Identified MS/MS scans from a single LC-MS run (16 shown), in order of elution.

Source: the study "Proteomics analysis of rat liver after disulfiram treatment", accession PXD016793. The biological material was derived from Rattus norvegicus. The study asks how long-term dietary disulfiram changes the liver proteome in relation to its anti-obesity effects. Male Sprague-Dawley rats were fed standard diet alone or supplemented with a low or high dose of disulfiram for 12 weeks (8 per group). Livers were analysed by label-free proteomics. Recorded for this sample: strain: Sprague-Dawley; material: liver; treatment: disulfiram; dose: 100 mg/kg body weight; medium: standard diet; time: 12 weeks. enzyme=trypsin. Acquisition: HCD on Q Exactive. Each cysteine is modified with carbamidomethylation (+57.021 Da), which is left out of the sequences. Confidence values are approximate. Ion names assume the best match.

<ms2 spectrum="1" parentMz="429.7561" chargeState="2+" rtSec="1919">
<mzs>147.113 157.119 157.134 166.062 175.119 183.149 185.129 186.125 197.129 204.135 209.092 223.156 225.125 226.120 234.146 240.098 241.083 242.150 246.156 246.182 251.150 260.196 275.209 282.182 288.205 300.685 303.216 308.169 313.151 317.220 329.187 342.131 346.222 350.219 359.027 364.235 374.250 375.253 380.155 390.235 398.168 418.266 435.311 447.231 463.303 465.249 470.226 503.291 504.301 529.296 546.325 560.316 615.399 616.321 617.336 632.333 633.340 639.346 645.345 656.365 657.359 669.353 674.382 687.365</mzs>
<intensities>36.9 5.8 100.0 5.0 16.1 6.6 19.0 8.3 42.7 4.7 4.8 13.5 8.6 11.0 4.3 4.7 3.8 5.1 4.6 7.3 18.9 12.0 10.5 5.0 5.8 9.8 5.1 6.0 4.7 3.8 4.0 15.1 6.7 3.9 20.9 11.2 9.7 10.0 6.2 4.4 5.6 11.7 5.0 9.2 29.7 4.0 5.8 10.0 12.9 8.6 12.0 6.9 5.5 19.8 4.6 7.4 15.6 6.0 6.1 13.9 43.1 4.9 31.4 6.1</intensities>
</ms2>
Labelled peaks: 147.113 (y1+), 157.134 (a2+), 185.129 (b2+), 260.196 (y2+), 418.266 (y4+), 529.296 (y5-NH3+), 546.325 (y5+), 657.359 (y6-NH3+), 674.382 (y6+)
Interpretation: AIQQGTIK
Match probability: 99%
Modifications: none | Mass error: +0.7 ppm | Source protein: Retinoid-inducible serine carboxypeptidase (Scpep1, Q920A6)

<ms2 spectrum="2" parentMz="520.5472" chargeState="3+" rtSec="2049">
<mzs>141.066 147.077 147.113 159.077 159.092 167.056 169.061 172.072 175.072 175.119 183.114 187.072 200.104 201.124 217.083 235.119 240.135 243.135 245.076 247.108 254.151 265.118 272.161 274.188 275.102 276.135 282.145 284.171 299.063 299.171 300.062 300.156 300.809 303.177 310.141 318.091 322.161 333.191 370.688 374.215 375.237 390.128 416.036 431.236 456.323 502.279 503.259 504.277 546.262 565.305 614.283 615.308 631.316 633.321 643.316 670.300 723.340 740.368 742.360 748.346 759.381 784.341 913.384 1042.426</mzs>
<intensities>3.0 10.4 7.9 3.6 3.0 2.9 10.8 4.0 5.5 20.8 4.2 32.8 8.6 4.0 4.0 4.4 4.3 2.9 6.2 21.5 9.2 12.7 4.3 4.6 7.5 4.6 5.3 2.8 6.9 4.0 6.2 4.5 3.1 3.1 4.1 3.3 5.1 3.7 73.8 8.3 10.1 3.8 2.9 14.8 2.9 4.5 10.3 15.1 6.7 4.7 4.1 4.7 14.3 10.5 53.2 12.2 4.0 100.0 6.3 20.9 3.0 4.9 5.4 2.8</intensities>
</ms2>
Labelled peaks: 147.077 (a2+), 147.113 (y1+), 175.072 (b2+), 284.171 (y2+), 670.300 (y5+), 784.341 (y6+), 913.384 (y7+), 1042.426 (y8+)
Interpretation: SSDDLEENPCEHK
Match probability: 90%
Modifications: only the fixed ones | Mass error: -0.5 ppm
Likely co-fragmented peptide: EGIPPDQQR (2+), giving 175.119 (y1+), 187.072 (b2+), 300.156 (b3+), 303.177 (y2+), 431.236 (y3+), 546.262 (y4+), 643.316 (y5+), 740.368 (y6+)

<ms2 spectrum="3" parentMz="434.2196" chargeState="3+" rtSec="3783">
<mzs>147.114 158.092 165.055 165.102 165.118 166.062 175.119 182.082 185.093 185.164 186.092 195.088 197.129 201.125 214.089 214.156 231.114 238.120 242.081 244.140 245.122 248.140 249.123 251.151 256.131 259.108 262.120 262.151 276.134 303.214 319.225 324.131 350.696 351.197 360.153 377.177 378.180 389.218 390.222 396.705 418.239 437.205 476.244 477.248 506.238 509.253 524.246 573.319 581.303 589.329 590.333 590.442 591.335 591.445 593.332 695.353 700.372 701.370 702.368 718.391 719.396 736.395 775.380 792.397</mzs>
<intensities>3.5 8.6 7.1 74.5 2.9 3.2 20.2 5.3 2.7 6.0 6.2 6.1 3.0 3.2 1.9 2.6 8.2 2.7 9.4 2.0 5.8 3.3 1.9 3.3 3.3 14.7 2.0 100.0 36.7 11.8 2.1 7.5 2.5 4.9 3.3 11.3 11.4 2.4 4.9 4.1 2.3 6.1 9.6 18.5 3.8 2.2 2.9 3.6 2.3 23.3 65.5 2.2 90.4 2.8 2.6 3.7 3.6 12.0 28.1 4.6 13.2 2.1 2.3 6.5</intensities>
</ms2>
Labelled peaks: 158.092 (y1-NH3+), 175.119 (y1+), 231.114 (a2+), 242.081 (b2-NH3+), 259.108 (b2+), 303.214 (y2+), 396.705 (y6++), 418.239 (y3+), 509.253 (b4+), 581.303 (y4+), 695.353 (y5+), 775.380 (y6-NH3+), 792.397 (y6+)
Interpretation: [Gln->pyro-Glu]-QFIHPNYDKR
Match probability: 90%
Modifications: cyclisation to pyroglutamate on the N-terminus | Mass error: +0.7 ppm | Source protein: Chymase (Cma1, P50339)
Likely co-fragmented peptide: FQLVDSR (2+), giving 262.151 (y2+), 276.134 (b2+), 377.177 (y3+), 389.218 (b3+), 476.244 (y4+), 589.329 (y5+)

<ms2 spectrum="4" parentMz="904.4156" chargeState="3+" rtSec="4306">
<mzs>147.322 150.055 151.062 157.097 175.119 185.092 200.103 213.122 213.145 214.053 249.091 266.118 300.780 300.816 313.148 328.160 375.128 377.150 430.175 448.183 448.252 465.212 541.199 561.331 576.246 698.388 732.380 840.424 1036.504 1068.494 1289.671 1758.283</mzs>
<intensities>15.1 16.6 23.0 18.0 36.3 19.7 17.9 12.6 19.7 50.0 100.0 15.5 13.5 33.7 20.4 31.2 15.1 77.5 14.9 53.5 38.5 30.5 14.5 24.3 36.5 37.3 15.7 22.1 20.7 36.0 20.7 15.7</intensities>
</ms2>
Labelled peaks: 175.119 (y1+), 185.092 (b2-CH4SO+), 200.103 (internal-QA), 249.091 (b2+), 313.148 (b3-CH4SO+), 328.160 (internal-QAQ), 377.150 (b3+), 430.175 (b4-H2O+), 448.183 (b4+), 448.252 (y4+), 561.331 (y5+), 576.246 (b5+), 698.388 (y6+), 1036.504 (y18-CH4SO++), 1068.494 (y18++), 1289.671 (y11+)
Interpretation: TM[Oxidation]QAQPYSTM[Oxidation]HNSNNYLHLSVSR
Match probability: 90%
Modifications: oxidation on M2 and oxidation on M10 | Mass error: +0.8 ppm | Source protein: Complement C3 (C3, P01026)

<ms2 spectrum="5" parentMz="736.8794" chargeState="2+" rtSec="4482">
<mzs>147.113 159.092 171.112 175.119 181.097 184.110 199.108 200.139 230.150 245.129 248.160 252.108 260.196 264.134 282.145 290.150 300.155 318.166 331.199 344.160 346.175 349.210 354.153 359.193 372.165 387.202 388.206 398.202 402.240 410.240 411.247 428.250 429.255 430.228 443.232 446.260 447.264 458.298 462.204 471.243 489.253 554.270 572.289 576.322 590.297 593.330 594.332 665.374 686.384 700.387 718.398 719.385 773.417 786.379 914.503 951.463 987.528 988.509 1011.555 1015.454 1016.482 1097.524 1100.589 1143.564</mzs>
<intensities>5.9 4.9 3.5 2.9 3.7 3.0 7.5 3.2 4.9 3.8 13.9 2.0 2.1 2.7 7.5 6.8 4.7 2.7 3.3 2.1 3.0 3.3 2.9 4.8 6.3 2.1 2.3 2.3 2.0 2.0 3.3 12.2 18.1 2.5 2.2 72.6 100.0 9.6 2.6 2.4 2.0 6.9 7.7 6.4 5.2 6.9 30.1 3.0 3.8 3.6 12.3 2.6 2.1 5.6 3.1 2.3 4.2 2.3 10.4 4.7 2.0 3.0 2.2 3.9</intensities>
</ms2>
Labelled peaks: 147.113 (y1+), 200.139 (b2+), 260.196 (y2+), 398.202 (b4-CH4SO+), 458.298 (y4+), 462.204 (b4+), 914.503 (y8+), 951.463 (b9-CH4SO+), 1011.555 (y9+), 1015.454 (b9+)
Interpretation: AKDM[Oxidation]PPLMDPTLK
Match probability: 90%
Modifications: oxidation on M4 | Mass error: +1.9 ppm | Source protein: glutathione transferase (Gstt3, A0A8I6GKZ0)

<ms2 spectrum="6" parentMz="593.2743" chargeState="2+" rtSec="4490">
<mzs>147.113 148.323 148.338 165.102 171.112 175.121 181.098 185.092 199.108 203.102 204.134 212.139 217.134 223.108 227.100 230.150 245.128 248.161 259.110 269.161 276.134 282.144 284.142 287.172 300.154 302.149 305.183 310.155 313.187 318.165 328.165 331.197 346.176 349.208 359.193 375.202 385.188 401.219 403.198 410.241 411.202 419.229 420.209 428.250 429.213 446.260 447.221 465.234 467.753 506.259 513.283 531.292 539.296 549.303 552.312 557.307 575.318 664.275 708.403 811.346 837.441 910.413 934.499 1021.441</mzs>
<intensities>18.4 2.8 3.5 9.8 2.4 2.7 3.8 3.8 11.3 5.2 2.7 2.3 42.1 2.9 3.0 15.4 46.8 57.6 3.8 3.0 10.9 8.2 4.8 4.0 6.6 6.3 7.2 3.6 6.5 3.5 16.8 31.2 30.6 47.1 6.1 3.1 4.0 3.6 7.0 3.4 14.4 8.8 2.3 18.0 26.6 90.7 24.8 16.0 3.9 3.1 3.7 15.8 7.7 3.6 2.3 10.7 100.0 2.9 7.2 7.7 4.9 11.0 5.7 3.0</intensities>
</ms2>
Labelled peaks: 147.113 (y1+), 204.134 (y2+), 259.110 (b2-NH3+), 276.134 (b2+), 287.172 (y3-H2O+), 305.183 (y3+), 375.202 (b3+), 420.209 (y4+), 664.275 (y6+), 811.346 (y7+), 910.413 (y8+)
Interpretation: FQVFDEDTGK
Match probability: 90%
Modifications: none | Mass error: -0.8 ppm | Source protein: Desmoglein 2 (Dsg2, A0A8I6AG90)
Likely co-fragmented peptide: YSPEGVLYTR (2+), giving 552.312 (y4+), 708.403 (y6+), 837.441 (y7+), 934.499 (y8+)

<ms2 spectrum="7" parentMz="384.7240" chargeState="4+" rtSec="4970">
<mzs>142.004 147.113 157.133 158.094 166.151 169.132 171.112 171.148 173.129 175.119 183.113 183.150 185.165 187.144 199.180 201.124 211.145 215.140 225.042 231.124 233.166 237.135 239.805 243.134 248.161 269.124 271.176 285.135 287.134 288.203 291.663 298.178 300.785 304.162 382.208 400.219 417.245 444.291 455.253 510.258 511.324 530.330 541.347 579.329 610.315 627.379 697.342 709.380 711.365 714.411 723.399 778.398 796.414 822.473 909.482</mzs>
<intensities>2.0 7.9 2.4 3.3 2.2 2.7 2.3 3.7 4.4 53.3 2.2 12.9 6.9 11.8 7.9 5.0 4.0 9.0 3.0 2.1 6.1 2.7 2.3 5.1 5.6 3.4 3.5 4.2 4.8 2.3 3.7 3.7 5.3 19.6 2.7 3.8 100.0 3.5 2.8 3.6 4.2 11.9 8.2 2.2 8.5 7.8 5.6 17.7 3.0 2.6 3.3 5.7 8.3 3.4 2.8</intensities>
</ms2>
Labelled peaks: 158.094 (y1-NH3+), 173.129 (internal-IS-CO), 175.119 (y1+), 183.113 (internal-IS-H2O), 183.150 (internal-PI-CO), 201.124 (internal-IS), 211.145 (internal-PI), 215.140 (internal-LE-CO), 237.135 (b6+++), 243.134 (internal-LE), 287.134 (y2-NH3+), 298.178 (internal-ISP), 304.162 (y2+), 400.219 (y3-NH3+), 417.245 (y3+), 455.253 (b8++), 530.330 (y4+), 610.315 (b5+), 627.379 (y5+), 709.380 (b6+), 714.411 (y6+), 822.473 (b7+), 909.482 (b8+)
Interpretation: KHNMVVISPILER
Match probability: 99%
Modifications: none | Mass error: +1.0 ppm | Source protein: Beta-ureidopropionase (Upb1, Q03248)

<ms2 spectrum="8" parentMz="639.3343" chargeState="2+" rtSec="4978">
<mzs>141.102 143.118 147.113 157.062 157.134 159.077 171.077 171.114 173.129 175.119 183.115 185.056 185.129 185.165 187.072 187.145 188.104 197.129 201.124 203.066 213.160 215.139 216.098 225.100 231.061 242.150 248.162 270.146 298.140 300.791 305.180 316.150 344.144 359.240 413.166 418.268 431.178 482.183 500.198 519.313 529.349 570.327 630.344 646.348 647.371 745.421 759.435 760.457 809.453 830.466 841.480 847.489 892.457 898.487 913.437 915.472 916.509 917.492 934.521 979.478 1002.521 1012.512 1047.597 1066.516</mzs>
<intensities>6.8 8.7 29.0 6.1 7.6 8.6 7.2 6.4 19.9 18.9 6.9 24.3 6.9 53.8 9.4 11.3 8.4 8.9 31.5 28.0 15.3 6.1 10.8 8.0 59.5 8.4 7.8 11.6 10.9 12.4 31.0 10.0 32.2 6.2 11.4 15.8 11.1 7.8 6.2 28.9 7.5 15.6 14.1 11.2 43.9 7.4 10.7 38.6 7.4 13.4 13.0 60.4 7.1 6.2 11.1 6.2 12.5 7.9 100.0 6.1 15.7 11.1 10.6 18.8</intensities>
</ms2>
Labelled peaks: 143.118 (internal-LG-CO), 147.113 (y1+), 159.077 (internal-GT), 171.114 (internal-LG), 173.129 (internal-LS-CO), 183.115 (internal-LS-H2O), 187.145 (internal-TL-CO), 197.129 (internal-TL-H2O), 201.124 (internal-LS), 203.066 (a2+), 215.139 (internal-TL), 231.061 (b2+), 242.150 (internal-IQ), 248.162 (y2+), 305.180 (y3+), 316.150 (a3+), 344.144 (b3+), 413.166 (b4-H2O+), 418.268 (y4+), 431.178 (b4+), 500.198 (b5-H2O+), 519.313 (y5+), 630.344 (y6-NH3+), 647.371 (y6+), 760.457 (y7+), 830.466 (y8-NH3+), 847.489 (y8+), 916.509 (y9-H2O+), 917.492 (y9-NH3+), 934.521 (y9+), 1047.597 (y10+)
Interpretation: DDLSSIQTLGTK
Match probability: 99%
Modifications: none | Mass error: +2.3 ppm | Source protein: Integrin beta-3 (Itgb3, Q8R2H2)

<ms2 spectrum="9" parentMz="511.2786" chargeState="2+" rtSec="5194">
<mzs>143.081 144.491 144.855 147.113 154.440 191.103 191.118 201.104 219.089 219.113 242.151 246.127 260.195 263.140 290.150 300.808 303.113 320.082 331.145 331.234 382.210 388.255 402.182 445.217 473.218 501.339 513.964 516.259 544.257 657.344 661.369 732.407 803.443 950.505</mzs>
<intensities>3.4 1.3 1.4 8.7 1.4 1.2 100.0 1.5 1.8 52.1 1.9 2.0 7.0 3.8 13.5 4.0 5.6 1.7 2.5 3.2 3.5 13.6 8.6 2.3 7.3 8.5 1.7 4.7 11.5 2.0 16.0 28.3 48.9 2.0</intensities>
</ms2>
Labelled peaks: 143.081 (internal-AA), 147.113 (y1+), 191.118 (a2+), 201.104 (b2-H2O+), 219.113 (b2+), 242.151 (internal-LGA), 260.195 (y2+), 290.150 (b3+), 303.113 (internal-AAC), 331.145 (internal-CLG), 331.234 (y3+), 388.255 (y4+), 402.182 (internal-ACLG), 501.339 (y5+), 661.369 (y6+), 732.407 (y7+), 803.443 (y8+), 950.505 (y9+)
Interpretation: AFAACLGAIK
Match probability: 99%
Modifications: only the fixed ones | Mass error: +0.0 ppm | Source protein: Formimidoyltransferase-cyclodeaminase (Ftcd, O88618)

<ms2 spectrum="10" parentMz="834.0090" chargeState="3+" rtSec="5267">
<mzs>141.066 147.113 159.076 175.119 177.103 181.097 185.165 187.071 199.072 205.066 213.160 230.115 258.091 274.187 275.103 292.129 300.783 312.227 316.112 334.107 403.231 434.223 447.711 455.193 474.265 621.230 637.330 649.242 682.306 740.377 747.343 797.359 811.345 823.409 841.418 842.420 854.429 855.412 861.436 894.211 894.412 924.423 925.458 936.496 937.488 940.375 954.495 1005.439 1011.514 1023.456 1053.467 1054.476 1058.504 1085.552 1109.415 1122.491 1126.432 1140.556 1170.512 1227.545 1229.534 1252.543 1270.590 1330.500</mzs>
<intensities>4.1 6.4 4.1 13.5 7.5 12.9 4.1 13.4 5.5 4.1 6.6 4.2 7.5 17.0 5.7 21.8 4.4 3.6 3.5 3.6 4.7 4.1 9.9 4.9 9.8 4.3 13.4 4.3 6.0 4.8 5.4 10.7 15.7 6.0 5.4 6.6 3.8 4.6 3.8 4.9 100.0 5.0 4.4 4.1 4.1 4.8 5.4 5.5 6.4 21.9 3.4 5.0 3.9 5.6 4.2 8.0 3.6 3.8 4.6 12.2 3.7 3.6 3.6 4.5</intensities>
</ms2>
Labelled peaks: 159.076 (internal-EG-CO), 175.119 (y1+), 187.071 (internal-EG), 205.066 (internal-M[Oxidation]G), 258.091 (internal-PC), 274.187 (y2+), 275.103 (b2-NH3+), 292.129 (b2+), 316.112 (internal-EGE), 334.107 (internal-GEM[Oxidation]), 403.231 (y3+), 447.711 (y7++), 455.193 (b3+), 474.265 (y4+), 621.230 (internal-PCYAE), 637.330 (y5+), 797.359 (y6+), 811.345 (b7+), 894.412 (y7+), 940.375 (b8+), 1005.439 (y8-H2O+), 1023.456 (y8+), 1109.415 (b10-NH3+), 1126.432 (b10+), 1170.512 (y9+), 1227.545 (y10+), 1330.500 (b12+)
Interpretation: YQYGGNQEGEM[Oxidation]GFEPCYAEVR
Match probability: 99%
Modifications: oxidation on M11 | Mass error: -2.2 ppm | Source protein: Ectonucleoside triphosphate diphosphohydrolase 5 (Entpd5, Q6P6S9)

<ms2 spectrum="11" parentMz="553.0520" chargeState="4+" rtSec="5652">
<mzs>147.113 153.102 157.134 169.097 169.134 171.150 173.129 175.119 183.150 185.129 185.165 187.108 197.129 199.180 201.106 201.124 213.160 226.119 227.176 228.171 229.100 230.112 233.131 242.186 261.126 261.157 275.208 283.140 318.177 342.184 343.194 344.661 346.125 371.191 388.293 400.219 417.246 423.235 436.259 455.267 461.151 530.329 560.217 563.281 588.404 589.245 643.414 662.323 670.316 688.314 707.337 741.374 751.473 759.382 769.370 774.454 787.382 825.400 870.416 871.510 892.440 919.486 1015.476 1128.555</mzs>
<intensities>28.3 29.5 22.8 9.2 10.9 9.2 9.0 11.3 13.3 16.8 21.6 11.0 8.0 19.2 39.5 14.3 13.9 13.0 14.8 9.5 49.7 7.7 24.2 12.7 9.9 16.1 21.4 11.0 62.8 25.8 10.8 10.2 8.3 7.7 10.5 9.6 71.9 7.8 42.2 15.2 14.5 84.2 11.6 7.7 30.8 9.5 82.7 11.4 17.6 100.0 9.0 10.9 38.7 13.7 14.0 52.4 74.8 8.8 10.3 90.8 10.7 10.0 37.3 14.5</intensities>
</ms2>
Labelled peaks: 147.113 (y1+), 197.129 (b2-CH4SO+), 233.131 (a2+), 261.126 (b2+), 275.208 (y2+), 388.293 (y3+), 588.404 (y5+), 751.473 (y6+)
Interpretation: M[Oxidation]LTQPLKESDAEVYSIIKK
Match probability: 90%
Modifications: oxidation on M1 | Mass error: +3.5 ppm

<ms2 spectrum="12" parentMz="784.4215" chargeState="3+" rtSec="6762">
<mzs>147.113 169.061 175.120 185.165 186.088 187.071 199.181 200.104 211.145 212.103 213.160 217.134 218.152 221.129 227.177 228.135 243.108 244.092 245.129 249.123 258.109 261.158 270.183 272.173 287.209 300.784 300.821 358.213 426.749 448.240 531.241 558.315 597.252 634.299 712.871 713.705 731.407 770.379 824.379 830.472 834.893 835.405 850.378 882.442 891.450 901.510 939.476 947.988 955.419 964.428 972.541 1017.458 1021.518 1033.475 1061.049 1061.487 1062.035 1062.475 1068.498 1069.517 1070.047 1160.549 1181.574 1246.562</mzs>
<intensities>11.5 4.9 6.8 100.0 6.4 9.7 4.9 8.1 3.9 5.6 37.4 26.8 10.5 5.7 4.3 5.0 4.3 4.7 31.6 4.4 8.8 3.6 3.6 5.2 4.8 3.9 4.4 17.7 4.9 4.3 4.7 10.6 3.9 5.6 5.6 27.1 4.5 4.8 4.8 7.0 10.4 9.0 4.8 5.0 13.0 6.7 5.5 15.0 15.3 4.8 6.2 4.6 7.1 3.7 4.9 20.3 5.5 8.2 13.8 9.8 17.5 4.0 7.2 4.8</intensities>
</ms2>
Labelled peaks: 175.120 (y1+), 185.165 (a2+), 213.160 (b2+), 272.173 (y2+), 358.213 (internal-PFL), 426.749 (y7++), 712.871 (y12++), 713.705 (y18+++), 770.379 (y13++), 834.893 (y14++), 882.442 (y15-H2O++), 891.450 (y15++), 939.476 (y16-NH3++), 947.988 (y16++), 1021.518 (y17++), 1061.049 (y18-H2O++), 1070.047 (y18++)
Interpretation: LVPFLLEDTENLDRNPGRPR
Match probability: 99%
Modifications: none | Mass error: +1.4 ppm | Source protein: Glycine N-acyltransferase-like protein (Glyatl1, B1H250)

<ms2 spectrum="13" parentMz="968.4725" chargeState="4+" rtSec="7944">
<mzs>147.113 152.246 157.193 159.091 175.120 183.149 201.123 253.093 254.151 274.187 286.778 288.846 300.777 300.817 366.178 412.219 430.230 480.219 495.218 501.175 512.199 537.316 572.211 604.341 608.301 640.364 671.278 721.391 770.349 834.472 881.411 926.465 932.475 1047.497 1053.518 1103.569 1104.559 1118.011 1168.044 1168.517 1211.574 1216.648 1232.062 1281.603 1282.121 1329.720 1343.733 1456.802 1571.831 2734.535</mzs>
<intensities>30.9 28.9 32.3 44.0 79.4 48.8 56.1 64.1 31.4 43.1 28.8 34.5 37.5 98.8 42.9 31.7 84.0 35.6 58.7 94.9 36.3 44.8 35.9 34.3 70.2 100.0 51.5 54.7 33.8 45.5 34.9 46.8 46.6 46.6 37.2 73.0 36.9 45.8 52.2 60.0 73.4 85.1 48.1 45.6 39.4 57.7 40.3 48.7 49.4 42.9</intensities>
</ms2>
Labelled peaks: 175.120 (y1+), 201.123 (b2+), 274.187 (y2+), 412.219 (b5-H2O+), 430.230 (b5+), 501.175 (internal-PCGAD), 572.211 (internal-PCGADA), 640.364 (b7+), 932.475 (y8+), 1047.497 (y9+), 1118.011 (y19++), 1211.574 (b13+)
Interpretation: VTTGAPIPCGADAVVQVEDTELIRESDDGTEELEVR
Match probability: 90%
Modifications: only the fixed ones | Mass error: +3.4 ppm | Source protein: Gephyrin (Gphn, Q03555)

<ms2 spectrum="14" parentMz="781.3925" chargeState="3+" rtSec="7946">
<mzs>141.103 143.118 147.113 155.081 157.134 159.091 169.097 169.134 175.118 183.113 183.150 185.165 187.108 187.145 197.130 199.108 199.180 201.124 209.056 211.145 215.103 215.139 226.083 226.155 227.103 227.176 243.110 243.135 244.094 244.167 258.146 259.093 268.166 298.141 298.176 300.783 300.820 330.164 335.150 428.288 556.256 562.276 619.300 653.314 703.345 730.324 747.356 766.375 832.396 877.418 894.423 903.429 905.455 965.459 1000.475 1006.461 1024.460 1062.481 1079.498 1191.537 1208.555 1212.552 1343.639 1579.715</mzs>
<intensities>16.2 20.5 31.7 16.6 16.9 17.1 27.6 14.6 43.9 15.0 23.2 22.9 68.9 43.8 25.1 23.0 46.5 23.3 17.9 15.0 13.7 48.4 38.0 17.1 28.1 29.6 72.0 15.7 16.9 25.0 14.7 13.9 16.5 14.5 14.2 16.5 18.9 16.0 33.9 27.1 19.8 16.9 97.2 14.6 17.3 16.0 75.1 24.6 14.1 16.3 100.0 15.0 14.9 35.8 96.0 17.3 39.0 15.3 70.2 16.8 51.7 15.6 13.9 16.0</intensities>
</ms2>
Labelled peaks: 147.113 (y1+), 187.145 (a2+), 197.130 (b2-H2O+), 215.139 (b2+), 226.155 (y2-H2O+), 244.167 (y2+), 330.164 (b3+), 703.345 (y6+), 832.396 (y7+), 903.429 (y8+), 1000.475 (y9+), 1212.552 (b11-NH3+), 1343.639 (y12+)
Interpretation: TLDLSNNQLTEIPAELADCPK
Match probability: 90%
Modifications: only the fixed ones | Mass error: +3.6 ppm | Source protein: Leucine rich repeat containing 47 (Lrrc47, F1LT49)
Likely co-fragmented peptide: NQPEPTVEEIENAFQGNLCR (3+), giving 175.118 (y1+), 243.110 (b2+), 335.150 (y2+), 562.276 (y4+), 619.300 (y5+), 747.356 (y6+), 766.375 (b7+), 894.423 (y7+), 965.459 (y8+), 1024.460 (b9+), 1208.555 (y10+), 1579.715 (y13+)

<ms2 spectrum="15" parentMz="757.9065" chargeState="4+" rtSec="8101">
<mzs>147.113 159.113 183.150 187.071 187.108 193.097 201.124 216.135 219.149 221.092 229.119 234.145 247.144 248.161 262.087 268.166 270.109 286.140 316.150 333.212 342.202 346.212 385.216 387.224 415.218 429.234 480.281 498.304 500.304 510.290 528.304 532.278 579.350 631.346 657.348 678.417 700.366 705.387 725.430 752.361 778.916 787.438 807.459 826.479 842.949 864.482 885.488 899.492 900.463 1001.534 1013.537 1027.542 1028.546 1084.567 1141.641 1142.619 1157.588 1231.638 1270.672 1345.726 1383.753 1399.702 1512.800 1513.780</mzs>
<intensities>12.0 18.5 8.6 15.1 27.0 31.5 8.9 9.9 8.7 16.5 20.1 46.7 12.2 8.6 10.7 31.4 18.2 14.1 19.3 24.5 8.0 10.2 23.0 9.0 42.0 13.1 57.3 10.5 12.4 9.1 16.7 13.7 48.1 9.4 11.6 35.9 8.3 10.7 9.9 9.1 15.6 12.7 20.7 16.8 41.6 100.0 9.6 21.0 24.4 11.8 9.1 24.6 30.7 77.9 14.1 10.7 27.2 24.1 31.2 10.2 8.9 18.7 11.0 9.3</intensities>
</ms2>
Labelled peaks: 147.113 (y1+), 159.113 (a2+), 187.071 (internal-GE), 187.108 (b2+), 193.097 (internal-GY-CO), 201.124 (internal-VE-CO), 216.135 (y2-H2O+), 219.149 (internal-VF-CO), 221.092 (internal-GY), 229.119 (internal-VE), 234.145 (y2+), 247.144 (internal-VF), 268.166 (b3-H2O+), 286.140 (internal-GEV), 316.150 (internal-SVE), 333.212 (y3+), 342.202 (internal-VEI), 346.212 (internal-VVF), 387.224 (a4+), 415.218 (b4+), 429.234 (internal-SVEI), 480.281 (y4+), 500.304 (a5+), 510.290 (b5-H2O+), 528.304 (b5+), 579.350 (y5+), 657.348 (b6+), 678.417 (y6+), 705.387 (b12++), 778.916 (b13++), 807.459 (y7+), 842.949 (b14++), 864.482 (y8+), 899.492 (b15++), 1001.534 (b17++), 1027.542 (y9+), 1028.546 (y9+ isotope), 1084.567 (y10+), 1231.638 (y11+)
Interpretation: VSVEIEKPREELFQLFGYGEVVFVSK
Match probability: 99%
Modifications: none | Mass error: +0.4 ppm
Likely co-fragmented peptide: DGPLNM[Oxidation]ILDDGGDLTNLIHTK (3+), giving 248.161 (y2+), 270.109 (b3+), 498.304 (y4+), 725.430 (y6+), 826.479 (y7+)

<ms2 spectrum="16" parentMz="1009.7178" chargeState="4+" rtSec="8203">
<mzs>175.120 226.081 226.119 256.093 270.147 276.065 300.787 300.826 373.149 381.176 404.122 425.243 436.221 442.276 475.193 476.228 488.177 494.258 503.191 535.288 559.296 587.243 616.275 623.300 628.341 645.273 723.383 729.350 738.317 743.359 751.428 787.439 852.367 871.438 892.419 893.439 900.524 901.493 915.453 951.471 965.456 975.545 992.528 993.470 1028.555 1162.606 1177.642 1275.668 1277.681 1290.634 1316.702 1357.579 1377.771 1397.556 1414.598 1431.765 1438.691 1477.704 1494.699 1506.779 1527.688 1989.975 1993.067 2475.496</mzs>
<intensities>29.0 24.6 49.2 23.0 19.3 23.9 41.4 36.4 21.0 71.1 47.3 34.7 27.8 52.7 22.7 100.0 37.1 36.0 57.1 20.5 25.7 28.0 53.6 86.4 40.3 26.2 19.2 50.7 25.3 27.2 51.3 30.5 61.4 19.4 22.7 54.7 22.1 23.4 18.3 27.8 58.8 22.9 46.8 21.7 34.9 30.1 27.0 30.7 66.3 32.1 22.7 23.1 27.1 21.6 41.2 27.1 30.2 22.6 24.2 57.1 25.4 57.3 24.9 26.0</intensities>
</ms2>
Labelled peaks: 175.120 (y1+), 276.065 (b2+), 404.122 (b4+), 475.193 (a5+), 476.228 (y4+), 503.191 (b5+), 559.296 (y5-CH4SO+), 616.275 (b6+), 623.300 (y5+), 729.350 (b7+), 738.317 (y6+), 852.367 (y7+), 892.419 (b8+), 965.456 (y8+), 993.470 (b9+)
Interpretation: DCAGVILYTAECATQVALDGIQCLGGNGYINDFPM[Oxidation]GR
Match probability: 90%
Modifications: oxidation on M35 | Mass error: +3.7 ppm | Source protein: Isovaleryl-CoA dehydrogenase, mitochondrial (Ivd, P12007)